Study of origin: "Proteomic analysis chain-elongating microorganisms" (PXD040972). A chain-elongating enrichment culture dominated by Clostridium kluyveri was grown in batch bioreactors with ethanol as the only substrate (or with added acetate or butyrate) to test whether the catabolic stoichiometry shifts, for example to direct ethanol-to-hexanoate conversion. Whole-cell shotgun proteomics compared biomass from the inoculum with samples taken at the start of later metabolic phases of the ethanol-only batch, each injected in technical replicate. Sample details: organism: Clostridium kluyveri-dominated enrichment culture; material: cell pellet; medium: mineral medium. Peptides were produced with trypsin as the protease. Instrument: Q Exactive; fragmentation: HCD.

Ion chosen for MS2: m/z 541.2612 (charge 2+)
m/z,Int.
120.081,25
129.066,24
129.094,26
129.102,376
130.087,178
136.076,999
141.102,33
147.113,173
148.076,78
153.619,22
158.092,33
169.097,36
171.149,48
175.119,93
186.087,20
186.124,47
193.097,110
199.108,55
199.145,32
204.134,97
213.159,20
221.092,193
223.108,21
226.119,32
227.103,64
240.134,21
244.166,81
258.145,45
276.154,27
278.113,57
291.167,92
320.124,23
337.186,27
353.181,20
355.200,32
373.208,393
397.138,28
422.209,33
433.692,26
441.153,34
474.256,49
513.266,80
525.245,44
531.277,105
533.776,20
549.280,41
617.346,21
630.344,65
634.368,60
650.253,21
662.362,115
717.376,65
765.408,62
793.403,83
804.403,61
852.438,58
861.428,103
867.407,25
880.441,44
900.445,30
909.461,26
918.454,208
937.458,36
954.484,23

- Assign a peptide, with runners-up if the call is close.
  YGGSSVGTPEK
Estimated confidence: almost certain

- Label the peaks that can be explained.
  - 129.102: y_1-18
- 130.087: y_1-17
- 136.076: immonium Y
- 147.113: y_1
- 193.097: a_2
- 199.108: internal-TP
- 221.092: b_2
- 227.103: internal-PE
- 258.145: y_2-18
- 276.154: y_2
- 278.113: b_3
- 355.200: y_3-18
- 373.208: y_3
- 422.209: y_9-18^2
- 474.256: y_4
- 513.266: y_5-18
- 531.277: y_5
- 630.344: y_6
- 717.376: y_7
- 804.403: y_8
- 861.428: y_9
- 900.445: y_10-18
- 918.454: y_10

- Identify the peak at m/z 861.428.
  Identity of m/z 861.428: y_9 - the last 9 residues (GSSVGTPEK), charge 1+.

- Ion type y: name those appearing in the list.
  y1, y2, y3, y4, y5, y6, y7, y8, y9 and y10.

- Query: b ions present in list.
  b2 and b3.

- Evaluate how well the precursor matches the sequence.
  From the calculated m/z, 541.2617, an error of -0.8 ppm follows.